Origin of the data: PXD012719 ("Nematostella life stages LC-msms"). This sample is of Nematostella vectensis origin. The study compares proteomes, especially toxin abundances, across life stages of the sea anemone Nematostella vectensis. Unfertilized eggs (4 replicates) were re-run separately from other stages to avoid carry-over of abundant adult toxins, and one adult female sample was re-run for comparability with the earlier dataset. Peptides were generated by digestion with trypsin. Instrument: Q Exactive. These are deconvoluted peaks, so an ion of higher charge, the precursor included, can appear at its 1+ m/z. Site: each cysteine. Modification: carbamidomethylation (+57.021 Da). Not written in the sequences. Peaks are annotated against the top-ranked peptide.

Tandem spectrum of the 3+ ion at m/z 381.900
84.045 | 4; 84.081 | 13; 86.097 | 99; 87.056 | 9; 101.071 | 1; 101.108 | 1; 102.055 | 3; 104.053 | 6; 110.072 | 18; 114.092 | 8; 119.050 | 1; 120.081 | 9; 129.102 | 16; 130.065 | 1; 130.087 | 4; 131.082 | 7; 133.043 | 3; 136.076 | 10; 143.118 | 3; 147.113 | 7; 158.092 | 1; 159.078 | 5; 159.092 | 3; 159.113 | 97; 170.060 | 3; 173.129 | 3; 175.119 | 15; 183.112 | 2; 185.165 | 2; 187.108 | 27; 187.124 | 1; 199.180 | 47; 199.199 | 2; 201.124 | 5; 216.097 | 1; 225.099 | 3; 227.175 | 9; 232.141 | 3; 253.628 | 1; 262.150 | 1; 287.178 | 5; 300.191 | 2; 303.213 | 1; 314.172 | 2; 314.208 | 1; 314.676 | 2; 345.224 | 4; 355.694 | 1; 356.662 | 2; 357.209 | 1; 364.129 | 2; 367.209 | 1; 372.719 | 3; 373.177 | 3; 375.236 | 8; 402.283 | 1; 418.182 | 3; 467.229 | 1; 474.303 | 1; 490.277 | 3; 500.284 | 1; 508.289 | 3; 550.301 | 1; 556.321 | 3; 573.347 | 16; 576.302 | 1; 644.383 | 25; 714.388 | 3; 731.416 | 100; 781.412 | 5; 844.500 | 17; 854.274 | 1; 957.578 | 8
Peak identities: 175.119 = y1 | 303.213 = y2 | 402.283 = y3 | 573.347 = y5 | 287.178 = y5^2+ | 644.383 = y6 | 731.416 = y7 | 844.500 = y8 | 957.578 = y9 | 187.108 = b2 | 300.191 = b3 | 158.092 = y1-NH3 | 556.321 = y5-NH3 | 714.388 = y7-NH3 | 357.209 = y7-H2O^2+ | 159.113 = a2 | 131.082 = internal SA-CO | 159.078 = internal SA | 173.129 = internal IS-CO | 183.112 = internal IS-H2O | 199.180 = internal LI-CO | 201.124 = internal IS | 216.097 = internal SAG | 227.175 = internal LI | 314.208 = internal LIS | 84.081 = K-NH3 immonium | 86.097 = L/I immonium | 87.056 = N immonium | 101.108 = K immonium
Match: SVLISAGNVKR
Posterior probability: 0.99
Modified residues: none
Calculated mass: 1142.6772 Da
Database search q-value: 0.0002
Protein: Dynein heavy chain, cytoplasmic (NEMVEDRAFT_v1g241316, A7RXA1)
Residues: 2097-2107
Taxon: Nematostella vectensis
Order not shown by the fragments: S1-V2, G7-N8